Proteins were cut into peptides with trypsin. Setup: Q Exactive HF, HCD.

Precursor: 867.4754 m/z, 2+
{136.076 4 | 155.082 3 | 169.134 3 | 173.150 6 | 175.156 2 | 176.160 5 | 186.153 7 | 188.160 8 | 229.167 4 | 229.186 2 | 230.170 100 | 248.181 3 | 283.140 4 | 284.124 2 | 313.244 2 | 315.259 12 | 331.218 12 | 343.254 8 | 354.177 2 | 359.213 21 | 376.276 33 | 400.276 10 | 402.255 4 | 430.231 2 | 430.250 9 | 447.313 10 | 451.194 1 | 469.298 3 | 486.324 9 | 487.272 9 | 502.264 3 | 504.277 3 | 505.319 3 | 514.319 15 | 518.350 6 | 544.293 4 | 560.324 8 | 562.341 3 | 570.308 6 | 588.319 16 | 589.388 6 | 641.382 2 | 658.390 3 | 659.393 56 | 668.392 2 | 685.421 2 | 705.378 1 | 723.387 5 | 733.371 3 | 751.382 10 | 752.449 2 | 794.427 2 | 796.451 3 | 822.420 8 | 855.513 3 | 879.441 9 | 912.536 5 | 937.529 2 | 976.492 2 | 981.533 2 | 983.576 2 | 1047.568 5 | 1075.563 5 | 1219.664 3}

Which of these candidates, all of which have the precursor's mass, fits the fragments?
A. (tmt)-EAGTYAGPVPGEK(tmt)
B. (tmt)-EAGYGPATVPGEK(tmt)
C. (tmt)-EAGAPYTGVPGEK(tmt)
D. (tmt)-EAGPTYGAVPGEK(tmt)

Option: A; peptide: (tmt)-EAGTYAGPVPGEK(tmt).

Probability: 99%
Annotation: 376.276 [y1] | 505.319 [y2] | 562.341 [y3] | 659.393 [y4] | 855.513 [y6] | 912.536 [y7] | 983.576 [y8] | 359.213 [b1] | 430.250 [b2] | 487.272 [b3] | 588.319 [b4] | 751.382 [b5] | 822.420 [b6] | 879.441 [b7] | 976.492 [b8] | 1075.563 [b9] | 641.382 [y4-H2O] | 570.308 [b4-H2O] | 733.371 [b5-H2O] | 331.218 [a1] | 402.255 [a2] | 560.324 [a4] | 723.387 [a5] | 794.427 [a6] | 1047.568 [a9] | 155.082 [internal GP] | 284.124 [internal PGE] | 136.076 [immonium Y] | 230.170 [tag ion]
Likely co-fragmented peptide: (tmt)-IGNPGQANYAAAK(tmt) (2+), giving 400.276 [b2] | 447.313 [y2] | 514.319 [b3] | 518.350 [y3] | 589.388 [y4] | 668.392 [b5] | 752.449 [y5] | 796.451 [b6] | 937.529 [y7] | 981.533 [b8] | 1219.664 [y10]